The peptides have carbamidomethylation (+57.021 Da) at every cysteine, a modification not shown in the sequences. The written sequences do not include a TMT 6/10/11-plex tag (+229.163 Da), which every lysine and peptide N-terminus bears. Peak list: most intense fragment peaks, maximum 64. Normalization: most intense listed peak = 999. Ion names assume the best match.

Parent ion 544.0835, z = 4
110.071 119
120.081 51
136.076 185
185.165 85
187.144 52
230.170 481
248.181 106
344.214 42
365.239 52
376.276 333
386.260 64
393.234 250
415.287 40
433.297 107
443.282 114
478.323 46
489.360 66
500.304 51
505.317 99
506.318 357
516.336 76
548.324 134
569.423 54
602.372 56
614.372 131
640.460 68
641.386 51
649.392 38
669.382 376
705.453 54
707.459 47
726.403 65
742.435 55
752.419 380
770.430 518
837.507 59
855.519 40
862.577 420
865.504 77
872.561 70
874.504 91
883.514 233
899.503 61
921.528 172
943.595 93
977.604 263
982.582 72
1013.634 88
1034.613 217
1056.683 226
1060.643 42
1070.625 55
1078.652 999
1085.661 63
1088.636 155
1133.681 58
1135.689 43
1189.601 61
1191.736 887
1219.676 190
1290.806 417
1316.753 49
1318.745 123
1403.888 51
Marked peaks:
* 376.276 = y1 +K
* 505.317 = y2 +E
* 862.577 = y3 +K
* 977.604 = y4 +D
* 1078.652 = y5 +T
* 1191.736 = y6 +I
* 1290.806 = y7 +V
* 1403.888 = y8 +L
* 393.234 = b1 +Y
* 506.318 = b2 +L
* 669.382 = b3 +Y
* 770.430 = b4 +T
* 883.514 = b5 +L
* 982.582 = b6 +V
* 1060.643 = y5-H2O
* 752.419 = b4-H2O
* 865.504 = b5-H2O
* 365.239 = a1
* 478.323 = a2
* 641.386 = a3
* 742.435 = a4
* 855.519 = a5
* 136.076 = Imm-Y
* 230.170 = whole tag
Proposed peptide: YLYTLVITDKEK, probability 0.99
PTMs: only the fixed ones | Chemical formula: C94[13C]12H172N17[15N]3O27 | Calculated mass: 2172.3014 Da | Error: +1.6 ppm | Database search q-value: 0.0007 | Protein match: Large ribosomal subunit protein eL38 (RPL38, P63173) | Position in protein: 41-52 | Taxon: Homo sapiens | Observed mass: 2172.305 Da

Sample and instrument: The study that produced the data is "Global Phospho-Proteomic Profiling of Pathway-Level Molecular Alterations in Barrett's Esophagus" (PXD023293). Origin (species): Homo sapiens. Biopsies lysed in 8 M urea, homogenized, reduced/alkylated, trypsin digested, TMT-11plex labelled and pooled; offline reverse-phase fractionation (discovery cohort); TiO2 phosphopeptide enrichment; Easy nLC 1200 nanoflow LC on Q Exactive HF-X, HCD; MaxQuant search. Recorded for this sample: material: esophageal biopsy; multiplexed: Barrett's esophagus, paired adjacent normal and non-Barrett's control biopsies. The proteins were cleaved with trypsin. Instrument | Q Exactive HF-X. Fragment m/z values are singly charged equivalents where a charge could be assigned, and as recorded otherwise.